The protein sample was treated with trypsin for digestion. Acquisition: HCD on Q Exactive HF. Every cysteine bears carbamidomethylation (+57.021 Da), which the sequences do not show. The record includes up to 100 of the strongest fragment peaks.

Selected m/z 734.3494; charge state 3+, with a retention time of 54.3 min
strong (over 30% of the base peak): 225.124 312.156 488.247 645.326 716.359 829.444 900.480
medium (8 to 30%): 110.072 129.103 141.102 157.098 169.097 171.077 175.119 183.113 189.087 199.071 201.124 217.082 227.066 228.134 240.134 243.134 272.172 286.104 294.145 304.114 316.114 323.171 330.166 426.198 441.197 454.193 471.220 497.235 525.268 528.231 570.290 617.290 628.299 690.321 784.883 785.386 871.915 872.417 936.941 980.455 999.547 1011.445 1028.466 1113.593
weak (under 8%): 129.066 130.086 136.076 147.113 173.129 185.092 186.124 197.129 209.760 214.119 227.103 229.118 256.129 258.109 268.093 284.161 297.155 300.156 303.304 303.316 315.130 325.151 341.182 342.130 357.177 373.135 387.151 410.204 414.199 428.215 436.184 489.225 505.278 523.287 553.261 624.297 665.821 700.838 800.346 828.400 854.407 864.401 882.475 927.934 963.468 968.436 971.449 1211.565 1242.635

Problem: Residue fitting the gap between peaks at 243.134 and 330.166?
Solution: The two peaks differ by 87.032; this matches serine (S), residue mass 87.032.

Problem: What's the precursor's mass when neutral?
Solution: Multiplying (m/z − 1.00728) by 3 gives a neutral mass of 2200.026 Da.

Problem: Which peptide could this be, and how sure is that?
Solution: [+42.0106]-SISESSPAATSLPNGDCGRPR (confidence 99%)

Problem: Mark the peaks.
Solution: b3-H2O 312.16; b2-H2O 225.12; y5 645.33; y9-NH3 1011.45; y17++ 13C 872.42; int(SES-H2O) 286.10; int(SES) 304.11; b4-H2O 441.20; y17++ 871.92; y9 1028.47; y2 272.17; b3 330.17; y1 175.12; int(PAA) 240.13; y15++ 784.88; b2 243.13; y5-NH3 628.30; b5-H2O 528.23; y16++ 828.40; int(PAAT) 341.18; y13++ 700.84; int(PAATS) 428.22; int(SPA) 256.13; y11-NH3 1211.57; y7-NH3 800.35

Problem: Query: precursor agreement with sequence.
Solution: The error is +3.9 ppm, given a calculated m/z of 734.3466.

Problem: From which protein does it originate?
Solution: Adenylosuccinate synthetase isozyme 2 (Adss2, P46664), residues 2 to 22.

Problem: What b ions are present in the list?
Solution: b2 and b3.

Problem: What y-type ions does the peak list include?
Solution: y1, y2, y5, y9, y13, y15, y16 and y17.